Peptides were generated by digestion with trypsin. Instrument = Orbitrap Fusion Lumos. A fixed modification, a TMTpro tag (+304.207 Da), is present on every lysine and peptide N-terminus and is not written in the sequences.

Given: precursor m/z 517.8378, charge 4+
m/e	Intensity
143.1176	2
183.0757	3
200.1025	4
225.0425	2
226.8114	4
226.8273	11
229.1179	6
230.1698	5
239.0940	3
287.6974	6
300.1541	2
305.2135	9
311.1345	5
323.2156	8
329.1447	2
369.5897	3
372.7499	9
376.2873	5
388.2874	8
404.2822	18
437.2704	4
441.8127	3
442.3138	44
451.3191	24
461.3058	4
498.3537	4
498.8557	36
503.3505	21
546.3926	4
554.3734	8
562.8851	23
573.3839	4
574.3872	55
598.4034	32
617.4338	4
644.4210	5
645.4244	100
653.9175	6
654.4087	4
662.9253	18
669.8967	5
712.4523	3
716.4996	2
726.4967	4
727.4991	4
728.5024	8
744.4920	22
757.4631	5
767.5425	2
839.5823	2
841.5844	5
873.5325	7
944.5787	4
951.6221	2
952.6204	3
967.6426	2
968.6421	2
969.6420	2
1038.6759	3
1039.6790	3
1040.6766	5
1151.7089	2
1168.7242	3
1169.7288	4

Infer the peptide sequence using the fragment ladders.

The neutral mass of the precursor (m/z 517.8378, 4+) is 2067.322 Da.

b series read N-terminus first; origin at a proton (1.007):
b1 404.2822: +403.2749 = V with the terminal +304.21
b2 503.3505: +99.0683 = V
b3 574.3872: +71.0367 = A
b4 645.4244: +71.0372 = A
b5 744.4920: +99.0676 = V
b6 873.5325: +129.0405 = E
b7 944.5787: +71.0462 = A
Taking water and the last b ion from MH+ leaves 1105.74 = residues left unassigned

So far the sequence reads VVAAVEA(1105.74 Da), with masses in place of the unread parts.

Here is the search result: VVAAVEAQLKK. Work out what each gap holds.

- QLK[TMTpro]K[TMTpro]: calculated 1105.747, observed 1105.74
Whole peptide: calculated 2067.324 Da, measured 2067.322.

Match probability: 99%
Fragment assignments: 200.1025: int(AQ); 229.1179: int(VE); 300.1541: int(AVE); 305.2135: cleaved tag; 311.1345: int(EAQ-H2O); 329.1447: int(EAQ); 376.2873: a1; 404.2822: b1; 442.3138: y2++; 451.3191: y1; 498.8557: y3++; 503.3505: b2; 546.3926: a3; 554.3734: y4-NH3++; 562.8851: y4++; 574.3872: b3; 598.4034: y5++; 617.4338: a4; 645.4244: b4; 653.9175: y6-H2O++; 654.4087: y6-NH3++; 662.9253: y6++; 712.4523: y7++; 716.4996: a5; 744.4920: b5; 873.5325: b6; 944.5787: b7